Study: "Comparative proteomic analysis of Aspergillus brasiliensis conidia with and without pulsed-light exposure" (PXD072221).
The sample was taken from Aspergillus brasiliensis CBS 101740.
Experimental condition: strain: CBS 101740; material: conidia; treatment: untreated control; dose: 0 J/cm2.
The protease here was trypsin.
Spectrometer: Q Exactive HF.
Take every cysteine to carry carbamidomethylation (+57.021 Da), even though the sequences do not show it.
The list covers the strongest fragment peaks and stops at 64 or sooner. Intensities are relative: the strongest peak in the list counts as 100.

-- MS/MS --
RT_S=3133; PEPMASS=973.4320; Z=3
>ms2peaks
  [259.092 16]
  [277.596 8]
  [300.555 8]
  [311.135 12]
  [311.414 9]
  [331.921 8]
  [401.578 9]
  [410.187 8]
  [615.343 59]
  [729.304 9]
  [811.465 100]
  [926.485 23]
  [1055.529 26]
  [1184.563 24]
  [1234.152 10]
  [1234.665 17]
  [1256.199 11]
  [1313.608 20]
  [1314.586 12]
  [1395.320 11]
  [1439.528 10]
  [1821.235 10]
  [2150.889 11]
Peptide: EAQGEDVKM[Oxidation]EDEEVEEEDPVPELTR
Chance of being right: 90%
Elemental formula: C119H188N30O53S
Precursor mass error: +2.8 ppm
Cleavages seen: 7 of 24
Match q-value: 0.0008
Protein: Cell division control protein 48 (ASPBRDRAFT_59151, A0A1L9U660)
Residues: 733-757
Annotation: 811.465 -> y7, 615.343 -> y5, 1055.529 -> y9, 1184.563 -> y10, 926.485 -> y8, 1313.608 -> y11, 259.092 -> EE internal, 311.135 -> b3-H2O, 729.304 -> b7